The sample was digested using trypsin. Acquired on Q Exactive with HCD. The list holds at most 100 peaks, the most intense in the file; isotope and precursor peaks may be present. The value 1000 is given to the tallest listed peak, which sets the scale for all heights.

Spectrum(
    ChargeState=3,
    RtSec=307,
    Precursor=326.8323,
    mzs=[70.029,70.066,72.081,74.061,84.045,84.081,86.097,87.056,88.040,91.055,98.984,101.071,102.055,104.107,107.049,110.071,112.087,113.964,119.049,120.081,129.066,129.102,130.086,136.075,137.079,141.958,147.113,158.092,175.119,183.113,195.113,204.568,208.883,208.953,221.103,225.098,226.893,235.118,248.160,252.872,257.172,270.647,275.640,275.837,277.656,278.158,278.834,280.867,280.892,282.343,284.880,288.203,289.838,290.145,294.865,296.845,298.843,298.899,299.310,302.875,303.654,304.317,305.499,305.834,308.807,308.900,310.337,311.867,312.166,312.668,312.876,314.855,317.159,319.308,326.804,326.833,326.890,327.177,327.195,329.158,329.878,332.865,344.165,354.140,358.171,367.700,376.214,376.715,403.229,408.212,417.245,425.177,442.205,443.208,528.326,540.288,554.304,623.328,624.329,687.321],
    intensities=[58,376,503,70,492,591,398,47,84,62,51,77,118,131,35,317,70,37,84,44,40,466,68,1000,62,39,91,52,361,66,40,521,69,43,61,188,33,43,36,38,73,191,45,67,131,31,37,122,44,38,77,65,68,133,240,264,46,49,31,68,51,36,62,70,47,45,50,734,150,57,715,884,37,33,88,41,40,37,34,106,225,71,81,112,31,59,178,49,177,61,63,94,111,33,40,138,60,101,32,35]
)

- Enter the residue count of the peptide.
  The peptide has 7 residues.

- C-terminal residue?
  It is arginine (R).

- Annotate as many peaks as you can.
  * 175.119 = y1 +R
* 290.145 = y2 +D
* 403.229 = y3 +I
* 540.288 = y4 +H
* 270.647 = y4 2+
* 687.321 = y5 +M[Oxidation]
* 344.165 = y5 2+
* 408.212 = y6 2+ +K
* 158.092 = y1-NH3
* 623.328 = y5-CH4SO
* 312.166 = y5-CH4SO 2+
* 376.214 = y6-CH4SO 2+
* 305.499 = parent-CH4SO 3+
* 326.833 = parent 3+
* 84.081 = immonium K-NH3
* 86.097 = immonium L/I
* 88.040 = immonium D
* 110.071 = immonium H
* 112.087 = immonium R-NH3
* 136.075 = immonium Y
* 137.079 = immonium Y 13C
* 305.834 = parent-CH4SO 3+ 13C
* 312.668 = y5-CH4SO 2+ 13C
* 376.715 = y6-CH4SO 2+ 13C
* 624.329 = y5-CH4SO 13C

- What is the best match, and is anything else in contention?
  {"YKM[Oxidation]HIDR": "99%"}

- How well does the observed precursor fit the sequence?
  Against the calculated m/z of 326.8324, the error is -0.2 ppm.

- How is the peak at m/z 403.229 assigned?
  Assignment for m/z 403.229: y3, i.e. the last 3 residues (IDR), charge 1+.